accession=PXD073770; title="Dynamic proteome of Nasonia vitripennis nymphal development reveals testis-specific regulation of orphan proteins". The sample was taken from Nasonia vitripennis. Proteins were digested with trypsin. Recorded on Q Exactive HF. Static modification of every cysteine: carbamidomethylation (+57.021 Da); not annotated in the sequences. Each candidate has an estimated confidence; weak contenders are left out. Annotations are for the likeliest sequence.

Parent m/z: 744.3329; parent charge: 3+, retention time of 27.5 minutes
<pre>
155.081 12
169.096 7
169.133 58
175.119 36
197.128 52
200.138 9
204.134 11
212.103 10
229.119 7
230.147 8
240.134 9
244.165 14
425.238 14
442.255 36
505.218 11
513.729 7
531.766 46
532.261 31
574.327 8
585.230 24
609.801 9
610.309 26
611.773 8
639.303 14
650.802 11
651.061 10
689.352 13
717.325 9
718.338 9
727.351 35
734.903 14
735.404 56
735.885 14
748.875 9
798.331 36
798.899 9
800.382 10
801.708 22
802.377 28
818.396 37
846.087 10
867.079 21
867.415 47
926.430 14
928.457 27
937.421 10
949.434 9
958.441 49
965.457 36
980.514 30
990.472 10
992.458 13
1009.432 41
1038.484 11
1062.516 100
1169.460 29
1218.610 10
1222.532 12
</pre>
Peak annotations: y(9) at 1062.516; y(9)^2 at 531.766; b(9) at 1009.432; y(7) at 818.396; b(7) at 798.331; y(8) at 965.457; b(10) at 1169.460; b(10)^2 at 585.230; y(6) at 689.352; b(2) at 155.081; y(10) at 1222.532; b(9)^2 at 505.218; y(2) at 204.134; y(7)-18 at 800.382; y(12)^2 at 717.325; y(10)^2 at 611.773; y(5) at 574.327
Peptide call: GPAFHQCPNCPFEDNQKGK, probability 99%
Mods: only the fixed ones
Chemical formula: C95H139N29O30S2
Error: +3.8 ppm